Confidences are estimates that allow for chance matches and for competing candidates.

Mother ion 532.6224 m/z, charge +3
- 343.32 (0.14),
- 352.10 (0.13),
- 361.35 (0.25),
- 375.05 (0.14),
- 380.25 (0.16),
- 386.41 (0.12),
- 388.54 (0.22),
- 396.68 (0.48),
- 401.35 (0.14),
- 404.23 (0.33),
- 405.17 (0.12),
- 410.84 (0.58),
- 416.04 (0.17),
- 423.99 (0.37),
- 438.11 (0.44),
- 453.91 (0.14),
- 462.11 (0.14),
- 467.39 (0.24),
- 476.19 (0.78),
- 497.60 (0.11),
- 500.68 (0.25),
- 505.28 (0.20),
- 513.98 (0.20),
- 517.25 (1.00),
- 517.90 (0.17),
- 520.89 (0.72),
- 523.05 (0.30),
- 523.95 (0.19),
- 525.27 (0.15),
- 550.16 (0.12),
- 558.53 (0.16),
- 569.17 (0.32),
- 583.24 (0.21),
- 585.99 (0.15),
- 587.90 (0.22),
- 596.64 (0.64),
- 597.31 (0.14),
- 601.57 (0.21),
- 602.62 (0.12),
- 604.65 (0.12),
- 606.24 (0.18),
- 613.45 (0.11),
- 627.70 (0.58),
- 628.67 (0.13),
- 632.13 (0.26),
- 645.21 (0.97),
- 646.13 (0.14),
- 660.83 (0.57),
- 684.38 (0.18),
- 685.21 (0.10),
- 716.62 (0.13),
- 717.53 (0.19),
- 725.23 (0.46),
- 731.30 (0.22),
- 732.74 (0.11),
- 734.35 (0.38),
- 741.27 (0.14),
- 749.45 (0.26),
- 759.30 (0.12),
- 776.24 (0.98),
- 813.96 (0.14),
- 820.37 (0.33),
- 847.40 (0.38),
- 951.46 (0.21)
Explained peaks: 404.23 = y3 +QEK; 517.25 = y4 +L; 645.21 = y5 +Q; 776.24 = y6 +M; 847.40 = y7 +A; 423.99 = y7++; 734.35 = y12++; 749.45 = b6; 820.37 = b7 +A; 410.84 = b7++; 951.46 = b8 +M; 476.19 = b8++; 596.64 = b10++ +QL; 660.83 = b11++ +Q; 725.23 = b12++ +E; 405.17 = y3 isotope; 646.13 = y5 isotope
Proposed peptides:
  KKLSEYAMQLQEK (confident, 99%)
PTMs: none
Molecular formula: C70H118N18O22S
Calculated monoisotopic mass: 1594.8389 Da
Precursor mass error: +4.1 ppm
Share of listed intensity explained: 47%
Organism: Trichococcus patagoniensis
Neutral mass: 1594.845 Da
Residues the ladder does not order: K2-Y6

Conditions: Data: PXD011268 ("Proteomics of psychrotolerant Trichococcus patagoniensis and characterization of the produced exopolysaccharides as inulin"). Sampled organism(s): Trichococcus patagoniensis. Sample conditions: strain: DSM 18806T; material: cells; treatment: growth at 0 °C; extract: French press lysate, in-gel tryptic digest; fraction: gel slice d. Protease for the digest: trypsin. Instrument: LTQ Orbitrap; fragmentation: CID. MS2 resolution: low (0.5 m/z tolerance).